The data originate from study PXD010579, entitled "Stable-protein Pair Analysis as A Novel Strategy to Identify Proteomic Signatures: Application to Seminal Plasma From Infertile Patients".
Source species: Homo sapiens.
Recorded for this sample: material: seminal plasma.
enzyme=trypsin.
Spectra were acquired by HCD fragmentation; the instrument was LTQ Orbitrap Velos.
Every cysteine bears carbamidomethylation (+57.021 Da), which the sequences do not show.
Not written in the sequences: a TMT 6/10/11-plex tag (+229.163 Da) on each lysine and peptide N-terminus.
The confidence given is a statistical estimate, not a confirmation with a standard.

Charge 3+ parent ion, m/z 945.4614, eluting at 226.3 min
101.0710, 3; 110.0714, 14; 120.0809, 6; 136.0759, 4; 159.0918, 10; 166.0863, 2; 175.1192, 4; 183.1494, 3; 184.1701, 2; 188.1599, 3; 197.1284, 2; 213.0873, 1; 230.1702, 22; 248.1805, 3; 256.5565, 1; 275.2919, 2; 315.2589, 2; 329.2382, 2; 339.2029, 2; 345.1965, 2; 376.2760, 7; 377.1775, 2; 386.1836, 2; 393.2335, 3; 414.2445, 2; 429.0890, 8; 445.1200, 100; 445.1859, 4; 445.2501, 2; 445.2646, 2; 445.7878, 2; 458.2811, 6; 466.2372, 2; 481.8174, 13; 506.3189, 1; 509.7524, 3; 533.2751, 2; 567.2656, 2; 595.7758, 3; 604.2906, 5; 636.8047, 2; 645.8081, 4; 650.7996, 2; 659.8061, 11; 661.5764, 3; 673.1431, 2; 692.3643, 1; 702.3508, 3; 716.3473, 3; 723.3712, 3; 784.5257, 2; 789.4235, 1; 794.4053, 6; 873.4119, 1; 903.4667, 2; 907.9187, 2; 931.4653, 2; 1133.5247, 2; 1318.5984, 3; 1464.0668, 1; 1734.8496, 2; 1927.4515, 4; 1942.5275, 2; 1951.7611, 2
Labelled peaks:
166.0863,y1
393.2335,b1
506.3189,b2
723.3712,b4
794.4053,b5
931.4653,b6
466.2372,b6²⁺
509.7524,b7²⁺
1133.5247,b8
567.2656,b8²⁺
595.7758,b9²⁺
1318.5984,b10
659.8061,b10²⁺
716.3473,b11²⁺
873.4119,b14²⁺
650.7996,b10-H2O²⁺
907.9187,b15-H2O²⁺
903.4667,a6
339.2029,internal PIQ
386.1836,internal QAW
101.0710,imm. Q
110.0714,imm. H
120.0809,imm. F
136.0759,imm. Y
159.0918,imm. W
230.1702,intact tag
ID: YLCGAHSDGQLQEGSPIQAWQLF
Confidence: 99%
Modified residues: only the fixed ones
Molecular formula: C124[13C]4H189N32[15N]O38S
Error: -2.6 ppm
Bonds covered: 12 of 22
Protein: Polymeric immunoglobulin receptor (PIGR, P01833)
Location: 323-345
Organism: Homo sapiens
Observed mass: 2833.362 Da
Peptide ends: one end was not made by the enzyme
Order not shown by the fragments: C3-G4, Q12-G14, S15-L22